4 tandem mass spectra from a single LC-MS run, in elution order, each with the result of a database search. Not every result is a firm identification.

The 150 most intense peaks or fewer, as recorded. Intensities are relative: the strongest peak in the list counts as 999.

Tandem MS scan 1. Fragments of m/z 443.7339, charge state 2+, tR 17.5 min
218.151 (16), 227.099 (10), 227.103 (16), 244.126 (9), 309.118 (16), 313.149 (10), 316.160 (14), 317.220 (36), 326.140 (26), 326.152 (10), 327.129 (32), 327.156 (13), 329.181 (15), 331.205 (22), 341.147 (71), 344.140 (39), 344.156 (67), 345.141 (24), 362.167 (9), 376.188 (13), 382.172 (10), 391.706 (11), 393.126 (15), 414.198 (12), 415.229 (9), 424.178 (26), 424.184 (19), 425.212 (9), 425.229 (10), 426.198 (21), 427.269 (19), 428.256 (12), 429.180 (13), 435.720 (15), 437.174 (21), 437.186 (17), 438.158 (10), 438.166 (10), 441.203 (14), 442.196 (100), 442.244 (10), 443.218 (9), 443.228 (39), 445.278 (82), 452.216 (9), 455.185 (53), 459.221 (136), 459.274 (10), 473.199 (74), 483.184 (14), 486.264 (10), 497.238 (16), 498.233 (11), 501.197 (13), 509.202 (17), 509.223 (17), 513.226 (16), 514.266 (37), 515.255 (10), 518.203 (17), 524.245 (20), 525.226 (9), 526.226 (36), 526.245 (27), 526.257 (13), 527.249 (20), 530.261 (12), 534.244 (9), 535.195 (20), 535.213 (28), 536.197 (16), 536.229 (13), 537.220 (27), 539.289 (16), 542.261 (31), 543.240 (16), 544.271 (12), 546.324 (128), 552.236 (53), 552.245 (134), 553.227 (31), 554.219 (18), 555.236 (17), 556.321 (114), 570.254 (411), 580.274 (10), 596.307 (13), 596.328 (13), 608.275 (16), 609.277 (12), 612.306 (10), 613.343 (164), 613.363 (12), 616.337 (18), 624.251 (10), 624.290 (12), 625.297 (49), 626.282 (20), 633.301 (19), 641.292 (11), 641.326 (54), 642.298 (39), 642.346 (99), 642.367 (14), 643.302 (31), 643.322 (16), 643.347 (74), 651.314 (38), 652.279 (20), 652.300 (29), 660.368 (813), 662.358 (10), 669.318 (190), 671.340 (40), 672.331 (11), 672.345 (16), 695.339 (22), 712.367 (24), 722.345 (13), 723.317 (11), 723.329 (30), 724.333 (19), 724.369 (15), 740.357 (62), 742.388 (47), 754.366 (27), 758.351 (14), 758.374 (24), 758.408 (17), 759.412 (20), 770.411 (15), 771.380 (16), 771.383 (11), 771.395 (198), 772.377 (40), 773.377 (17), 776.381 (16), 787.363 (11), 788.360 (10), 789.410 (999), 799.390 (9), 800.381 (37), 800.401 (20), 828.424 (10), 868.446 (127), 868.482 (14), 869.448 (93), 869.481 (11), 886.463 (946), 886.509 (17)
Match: no confident match

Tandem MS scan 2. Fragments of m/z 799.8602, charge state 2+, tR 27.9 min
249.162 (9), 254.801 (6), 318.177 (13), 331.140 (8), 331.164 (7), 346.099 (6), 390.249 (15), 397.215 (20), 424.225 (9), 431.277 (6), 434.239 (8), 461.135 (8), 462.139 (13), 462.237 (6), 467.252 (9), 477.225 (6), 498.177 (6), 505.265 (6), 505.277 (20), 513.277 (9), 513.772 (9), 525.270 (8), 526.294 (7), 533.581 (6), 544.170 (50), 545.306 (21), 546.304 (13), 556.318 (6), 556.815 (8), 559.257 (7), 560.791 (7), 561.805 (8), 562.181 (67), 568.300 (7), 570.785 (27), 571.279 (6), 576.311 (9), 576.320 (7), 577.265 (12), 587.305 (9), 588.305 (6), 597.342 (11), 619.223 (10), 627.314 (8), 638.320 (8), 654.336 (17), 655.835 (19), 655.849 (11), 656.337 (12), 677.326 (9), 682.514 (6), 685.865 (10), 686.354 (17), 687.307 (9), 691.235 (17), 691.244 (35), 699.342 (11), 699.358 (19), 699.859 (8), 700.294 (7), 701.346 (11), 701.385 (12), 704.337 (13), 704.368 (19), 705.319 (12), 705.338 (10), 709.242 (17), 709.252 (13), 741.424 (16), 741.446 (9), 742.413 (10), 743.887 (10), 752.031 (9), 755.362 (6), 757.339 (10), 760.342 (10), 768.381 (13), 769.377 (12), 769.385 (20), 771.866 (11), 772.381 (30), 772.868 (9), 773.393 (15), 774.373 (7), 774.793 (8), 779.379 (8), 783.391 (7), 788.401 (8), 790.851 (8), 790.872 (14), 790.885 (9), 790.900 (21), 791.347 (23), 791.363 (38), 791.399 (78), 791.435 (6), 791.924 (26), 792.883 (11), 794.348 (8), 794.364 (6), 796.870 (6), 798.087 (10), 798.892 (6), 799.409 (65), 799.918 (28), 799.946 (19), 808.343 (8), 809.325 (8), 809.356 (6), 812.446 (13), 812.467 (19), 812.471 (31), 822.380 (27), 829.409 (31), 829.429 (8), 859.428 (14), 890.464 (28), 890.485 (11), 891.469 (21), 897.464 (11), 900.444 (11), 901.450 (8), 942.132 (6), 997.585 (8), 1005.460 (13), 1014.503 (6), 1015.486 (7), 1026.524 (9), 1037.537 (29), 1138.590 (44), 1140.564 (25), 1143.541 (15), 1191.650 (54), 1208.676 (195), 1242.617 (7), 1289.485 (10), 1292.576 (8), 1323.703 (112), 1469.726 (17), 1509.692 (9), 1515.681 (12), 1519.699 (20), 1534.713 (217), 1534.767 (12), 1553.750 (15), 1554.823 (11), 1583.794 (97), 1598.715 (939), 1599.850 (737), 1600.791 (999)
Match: [Gln->pyro-Glu]-QSM[Oxidation]DTFVSQADKSR, 0.90
Marked peaks:
390.249  y3+
505.277  y4+
576.311  y5+
704.368  y6+
791.399  y7+
890.464  y8+
1037.537  y9+
1138.590  y10+
627.314  y11++
461.135  b4+
562.181  b5+
709.252  b6+
686.354  y6-H2O+
774.373  y7-NH3+
560.791  y10-H2O++
544.170  b5-H2O+
691.235  b6-H2O+
790.851  p-H2O++
791.347  p-NH3++
1598.715  p+
891.469  y8+ 13C

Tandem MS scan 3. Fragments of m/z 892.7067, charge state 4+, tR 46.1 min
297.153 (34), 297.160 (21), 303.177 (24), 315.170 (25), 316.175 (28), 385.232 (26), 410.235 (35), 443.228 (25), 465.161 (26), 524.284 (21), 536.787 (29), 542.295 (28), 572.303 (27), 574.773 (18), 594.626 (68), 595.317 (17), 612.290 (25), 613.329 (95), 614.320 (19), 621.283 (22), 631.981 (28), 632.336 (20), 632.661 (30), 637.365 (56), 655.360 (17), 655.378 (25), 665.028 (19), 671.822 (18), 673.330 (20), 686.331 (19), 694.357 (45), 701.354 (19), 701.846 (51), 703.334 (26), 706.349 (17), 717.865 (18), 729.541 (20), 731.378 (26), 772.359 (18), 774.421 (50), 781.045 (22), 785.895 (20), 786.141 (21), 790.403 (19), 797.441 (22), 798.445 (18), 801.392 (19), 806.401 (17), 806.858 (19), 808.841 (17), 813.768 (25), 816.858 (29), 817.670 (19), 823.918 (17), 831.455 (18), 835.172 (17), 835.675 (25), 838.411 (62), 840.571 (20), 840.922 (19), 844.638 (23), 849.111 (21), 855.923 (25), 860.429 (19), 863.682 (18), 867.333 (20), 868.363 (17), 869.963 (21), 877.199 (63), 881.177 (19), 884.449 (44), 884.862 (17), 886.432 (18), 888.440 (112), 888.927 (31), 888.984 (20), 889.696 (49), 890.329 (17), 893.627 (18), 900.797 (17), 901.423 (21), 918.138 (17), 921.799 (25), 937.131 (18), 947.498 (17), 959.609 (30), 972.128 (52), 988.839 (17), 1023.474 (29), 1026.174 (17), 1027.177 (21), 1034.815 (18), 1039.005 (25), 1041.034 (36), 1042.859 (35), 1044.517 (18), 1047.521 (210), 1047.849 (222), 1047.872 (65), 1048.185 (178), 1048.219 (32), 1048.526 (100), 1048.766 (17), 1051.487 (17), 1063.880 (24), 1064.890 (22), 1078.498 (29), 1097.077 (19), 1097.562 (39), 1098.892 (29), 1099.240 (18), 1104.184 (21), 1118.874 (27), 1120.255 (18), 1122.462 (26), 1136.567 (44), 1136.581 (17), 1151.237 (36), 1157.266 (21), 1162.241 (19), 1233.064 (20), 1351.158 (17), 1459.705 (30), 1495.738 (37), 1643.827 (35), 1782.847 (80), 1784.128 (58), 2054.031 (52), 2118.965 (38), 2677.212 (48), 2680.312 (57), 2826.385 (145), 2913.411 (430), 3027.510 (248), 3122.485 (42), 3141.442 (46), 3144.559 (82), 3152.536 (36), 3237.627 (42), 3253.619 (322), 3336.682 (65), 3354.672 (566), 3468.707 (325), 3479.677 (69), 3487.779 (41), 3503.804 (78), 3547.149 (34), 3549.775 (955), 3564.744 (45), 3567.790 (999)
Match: VNTINLSETC[Carbamidomethyl]DKISVIHEIGHALGM[Oxidation]IHEHQR, 0.90
Marked peaks:
303.177  y2+
706.349  y5+
1023.474  y8+
1136.567  y9+
701.354  y12++
1643.827  y14+
631.981  y16+++
1097.077  y19++
774.421  y20+++
2826.385  y24+
2913.411  y25+
1047.521  y27+++
3253.619  y28+
3354.672  y29+
3468.707  y30+
315.170  b3+
542.295  b5+
655.378  b6+
2054.031  b18+
849.111  b23+++
2680.312  y23-NH3+
3336.682  y29-H2O+
297.153  b3-H2O+
410.235  b4-H2O+
524.284  b5-H2O+
637.365  b6-H2O+
888.440  p-NH3++++
3567.790  p+
443.228  internal-NTIN
1047.849  y27+++ 13C
1048.185  y27+++ 13C2
1048.526  y27+++ 13C3

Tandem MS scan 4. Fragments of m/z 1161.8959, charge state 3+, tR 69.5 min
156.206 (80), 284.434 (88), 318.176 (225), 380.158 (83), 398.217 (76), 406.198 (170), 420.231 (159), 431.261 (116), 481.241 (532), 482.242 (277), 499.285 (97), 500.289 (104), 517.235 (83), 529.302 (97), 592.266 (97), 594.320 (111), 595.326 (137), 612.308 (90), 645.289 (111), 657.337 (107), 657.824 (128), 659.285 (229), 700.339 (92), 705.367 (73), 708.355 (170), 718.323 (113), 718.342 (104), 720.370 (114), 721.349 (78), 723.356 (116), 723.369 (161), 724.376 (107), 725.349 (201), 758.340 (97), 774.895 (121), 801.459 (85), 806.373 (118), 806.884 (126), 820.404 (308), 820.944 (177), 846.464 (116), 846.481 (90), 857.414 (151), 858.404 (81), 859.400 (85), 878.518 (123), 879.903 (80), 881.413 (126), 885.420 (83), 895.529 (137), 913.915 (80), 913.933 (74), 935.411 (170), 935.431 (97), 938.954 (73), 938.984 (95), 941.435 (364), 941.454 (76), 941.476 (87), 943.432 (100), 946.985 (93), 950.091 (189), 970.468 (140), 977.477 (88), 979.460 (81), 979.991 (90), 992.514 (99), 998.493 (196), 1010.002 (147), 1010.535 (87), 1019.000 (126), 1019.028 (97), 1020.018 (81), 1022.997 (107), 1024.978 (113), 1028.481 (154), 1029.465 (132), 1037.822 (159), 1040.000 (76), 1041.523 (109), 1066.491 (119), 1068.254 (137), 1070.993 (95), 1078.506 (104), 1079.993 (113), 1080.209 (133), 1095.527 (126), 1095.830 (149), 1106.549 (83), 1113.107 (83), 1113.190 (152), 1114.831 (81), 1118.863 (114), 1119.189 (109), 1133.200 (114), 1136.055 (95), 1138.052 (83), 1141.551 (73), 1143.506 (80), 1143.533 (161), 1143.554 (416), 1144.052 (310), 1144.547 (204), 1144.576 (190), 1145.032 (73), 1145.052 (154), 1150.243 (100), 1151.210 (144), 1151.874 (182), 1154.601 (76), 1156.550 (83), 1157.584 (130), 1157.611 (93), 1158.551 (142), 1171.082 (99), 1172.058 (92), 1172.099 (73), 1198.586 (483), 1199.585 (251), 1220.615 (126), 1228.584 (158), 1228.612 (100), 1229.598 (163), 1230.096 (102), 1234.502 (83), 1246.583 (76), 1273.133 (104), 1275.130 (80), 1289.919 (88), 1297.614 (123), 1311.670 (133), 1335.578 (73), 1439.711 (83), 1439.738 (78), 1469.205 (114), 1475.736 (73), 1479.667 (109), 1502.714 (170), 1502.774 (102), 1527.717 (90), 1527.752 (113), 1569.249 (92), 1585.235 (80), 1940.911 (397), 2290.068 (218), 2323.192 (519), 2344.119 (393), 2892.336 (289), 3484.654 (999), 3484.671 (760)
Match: SYVGQGLDDPNSTIYFSISQLGLSSMEIYGNK, 0.90
Marked peaks:
318.176  y3+
481.241  y4+
594.320  y5+
723.369  y6+
941.435  y8+
1028.481  y9+
1141.551  y10+
1198.586  y11+
1311.670  y12+
1439.711  y13+
720.370  y13++
1019.000  y18++
1275.130  y23++
592.266  b6+
705.367  b7+
935.411  b9+
1010.002  y18-H2O++
517.235  b5-H2O+
1940.911  b18-NH3+
482.242  y4+ 13C
724.376  y6+ 13C
1199.585  y11+ 13C

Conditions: The sample is from Chryseobacterium nematophagum. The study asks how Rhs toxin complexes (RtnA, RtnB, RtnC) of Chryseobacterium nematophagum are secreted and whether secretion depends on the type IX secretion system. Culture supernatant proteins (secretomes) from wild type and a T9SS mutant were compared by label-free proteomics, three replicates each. Sample details: material: culture supernatant (secreted proteins); genotype: wild type; time: overnight culture; extract: TCA precipitation. The digest was prepared with trypsin. Measurements were performed with timsTOF HT as the instrument.